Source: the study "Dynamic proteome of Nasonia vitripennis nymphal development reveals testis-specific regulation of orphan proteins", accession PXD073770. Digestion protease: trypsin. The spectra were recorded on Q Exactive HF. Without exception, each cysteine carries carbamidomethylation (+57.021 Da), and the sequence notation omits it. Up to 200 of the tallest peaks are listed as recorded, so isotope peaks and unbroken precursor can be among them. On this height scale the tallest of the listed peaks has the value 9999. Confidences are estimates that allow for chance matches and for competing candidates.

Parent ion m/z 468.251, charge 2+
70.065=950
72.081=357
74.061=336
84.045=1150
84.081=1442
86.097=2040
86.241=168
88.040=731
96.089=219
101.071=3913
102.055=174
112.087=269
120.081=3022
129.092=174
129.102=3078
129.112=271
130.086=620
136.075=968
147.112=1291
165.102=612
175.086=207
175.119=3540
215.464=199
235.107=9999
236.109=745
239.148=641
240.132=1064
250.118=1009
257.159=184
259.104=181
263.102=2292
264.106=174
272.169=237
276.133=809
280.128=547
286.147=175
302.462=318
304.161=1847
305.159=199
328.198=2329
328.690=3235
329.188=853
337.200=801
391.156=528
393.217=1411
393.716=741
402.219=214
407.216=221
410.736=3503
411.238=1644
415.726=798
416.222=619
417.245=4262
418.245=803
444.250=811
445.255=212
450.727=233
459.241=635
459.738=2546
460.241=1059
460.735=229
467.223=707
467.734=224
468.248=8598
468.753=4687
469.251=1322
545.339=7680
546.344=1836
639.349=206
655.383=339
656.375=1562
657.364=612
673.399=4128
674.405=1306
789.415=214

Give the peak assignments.
| m/z | ion |
|---|---|
| 84.045 | immonium E-H2O |
| 84.081 | immonium K-NH3 |
| 86.097 | immonium L/I |
| 88.040 | a1 |
| 101.071 | immonium Q |
| 102.055 | immonium E |
| 112.087 | immonium R-NH3 |
| 120.081 | immonium F |
| 129.112 | immonium R |
| 175.119 | y1 |
| 235.107 | a2 |
| 236.109 | a2 iso1 |
| 257.159 | QK internal |
| 263.102 | b2 |
| 264.106 | b2 iso1 |
| 276.133 | FQ internal |
| 286.147 | y2-H2O |
| 304.161 | y2 |
| 328.198 | y5-H2O^2 |
| 328.690 | y5-NH3^2 |
| 337.200 | y5^2 |
| 391.156 | b3 |
| 402.219 | y6-NH3^2 |
| 410.736 | y6^2 |
| 411.238 | y6^2 iso1 |
| 417.245 | y3 |
| 418.245 | y3 iso1 |
| 459.241 | precursor-H2O^2 |
| 459.738 | precursor-NH3^2 |
| 460.241 | precursor-NH3^2 iso1 |
| 468.248 | precursor^2 |
| 468.753 | precursor^2 iso1 |
| 469.251 | precursor^2 iso2 |
| 545.339 | y4 |
| 546.344 | y4 iso1 |
| 655.383 | y5-H2O |
| 656.375 | y5-NH3 |
| 673.399 | y5 |
| 674.405 | y5 iso1 |

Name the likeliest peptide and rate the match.
1. DFQKLER, 99%

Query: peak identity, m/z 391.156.
At m/z 391.156 the ion is b3, which denotes the first 3 residues (DFQ), charge 1+.

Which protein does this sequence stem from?
calcium/calmodulin-dependent protein kinase (A0A7M7H8K7), residues 54 to 60; it is shared, with other genes numbering 36.

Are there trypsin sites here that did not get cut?
Missed cleavages: 1; C-terminal to K4.